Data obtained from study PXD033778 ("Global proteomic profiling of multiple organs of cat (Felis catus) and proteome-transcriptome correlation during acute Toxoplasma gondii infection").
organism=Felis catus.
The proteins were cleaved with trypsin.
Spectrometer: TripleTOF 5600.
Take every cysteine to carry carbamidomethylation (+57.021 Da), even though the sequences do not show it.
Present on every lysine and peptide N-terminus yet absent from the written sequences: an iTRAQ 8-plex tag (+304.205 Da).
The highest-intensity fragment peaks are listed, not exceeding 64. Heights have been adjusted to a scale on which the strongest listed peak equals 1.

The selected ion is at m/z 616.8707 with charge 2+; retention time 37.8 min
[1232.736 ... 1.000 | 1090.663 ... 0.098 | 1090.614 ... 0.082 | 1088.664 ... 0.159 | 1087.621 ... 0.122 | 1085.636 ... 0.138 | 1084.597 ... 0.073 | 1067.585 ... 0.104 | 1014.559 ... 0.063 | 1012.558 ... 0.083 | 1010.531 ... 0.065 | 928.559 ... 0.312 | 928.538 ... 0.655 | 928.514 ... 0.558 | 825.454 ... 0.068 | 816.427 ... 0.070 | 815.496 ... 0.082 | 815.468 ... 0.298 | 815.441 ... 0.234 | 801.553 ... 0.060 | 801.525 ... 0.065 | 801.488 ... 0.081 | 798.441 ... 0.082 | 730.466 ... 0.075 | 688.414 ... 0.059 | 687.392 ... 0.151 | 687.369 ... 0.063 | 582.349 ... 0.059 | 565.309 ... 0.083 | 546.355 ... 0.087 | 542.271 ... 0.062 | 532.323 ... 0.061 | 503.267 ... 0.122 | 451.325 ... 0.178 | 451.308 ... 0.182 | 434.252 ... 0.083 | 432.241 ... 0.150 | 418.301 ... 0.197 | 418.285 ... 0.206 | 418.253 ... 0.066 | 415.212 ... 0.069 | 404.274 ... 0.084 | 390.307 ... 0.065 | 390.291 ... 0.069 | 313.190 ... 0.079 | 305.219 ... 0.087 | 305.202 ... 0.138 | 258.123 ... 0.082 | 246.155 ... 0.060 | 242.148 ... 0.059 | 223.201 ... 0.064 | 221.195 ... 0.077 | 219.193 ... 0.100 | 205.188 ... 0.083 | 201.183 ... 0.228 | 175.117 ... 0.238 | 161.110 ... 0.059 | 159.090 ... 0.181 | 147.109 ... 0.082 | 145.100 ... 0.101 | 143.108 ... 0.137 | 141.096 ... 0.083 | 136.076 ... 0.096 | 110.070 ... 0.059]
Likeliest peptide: IQAIAWAR (99%)
Modifications: only the fixed ones
Molecular formula: C50[13C]7H93N16[15N]O13
Calculated mass: 1231.7344 Da
Error: -6.1 ppm
Intensity explained: 31%
Cleavages seen: 6 of 7
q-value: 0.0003
Annotated peaks:
[1232.736 ... 1.000 "prec" | 1090.663 ... 0.098 "?" | 1090.614 ... 0.082 "?" | 1088.664 ... 0.159 "?" | 1087.621 ... 0.122 "?" | 1085.636 ... 0.138 "?" | 1084.597 ... 0.073 "?" | 1067.585 ... 0.104 "?" | 1014.559 ... 0.063 "?" | 1012.558 ... 0.083 "?" | 1010.531 ... 0.065 "?" | 928.559 ... 0.312 "?" | 928.538 ... 0.655 "?" | 928.514 ... 0.558 "?" | 825.454 ... 0.068 "?" | 816.427 ... 0.070 "?" | 815.496 ... 0.082 "?" | 815.468 ... 0.298 "?" | 815.441 ... 0.234 "y7" | 801.553 ... 0.060 "?" | 801.525 ... 0.065 "b5" | 801.488 ... 0.081 "?" | 798.441 ... 0.082 "y7-NH3" | 730.466 ... 0.075 "b4" | 688.414 ... 0.059 "?" | 687.392 ... 0.151 "y6" | 687.369 ... 0.063 "?" | 582.349 ... 0.059 "?" | 565.309 ... 0.083 "?" | 546.355 ... 0.087 "b2" | 542.271 ... 0.062 "?" | 532.323 ... 0.061 "?" | 503.267 ... 0.122 "y4" | 451.325 ... 0.178 "?" | 451.308 ... 0.182 "?" | 434.252 ... 0.083 "?" | 432.241 ... 0.150 "y3" | 418.301 ... 0.197 "b1" | 418.285 ... 0.206 "?" | 418.253 ... 0.066 "?" | 415.212 ... 0.069 "y3-NH3" | 404.274 ... 0.084 "?" | 390.307 ... 0.065 "a1" | 390.291 ... 0.069 "?" | 313.190 ... 0.079 "?" | 305.219 ... 0.087 "?" | 305.202 ... 0.138 "?" | 258.123 ... 0.082 "?" | 246.155 ... 0.060 "y2" | 242.148 ... 0.059 "?" | 223.201 ... 0.064 "?" | 221.195 ... 0.077 "?" | 219.193 ... 0.100 "?" | 205.188 ... 0.083 "?" | 201.183 ... 0.228 "?" | 175.117 ... 0.238 "y1" | 161.110 ... 0.059 "?" | 159.090 ... 0.181 "imm W" | 147.109 ... 0.082 "?" | 145.100 ... 0.101 "?" | 143.108 ... 0.137 "?" | 141.096 ... 0.083 "?" | 136.076 ... 0.096 "?" | 110.070 ... 0.059 "?"]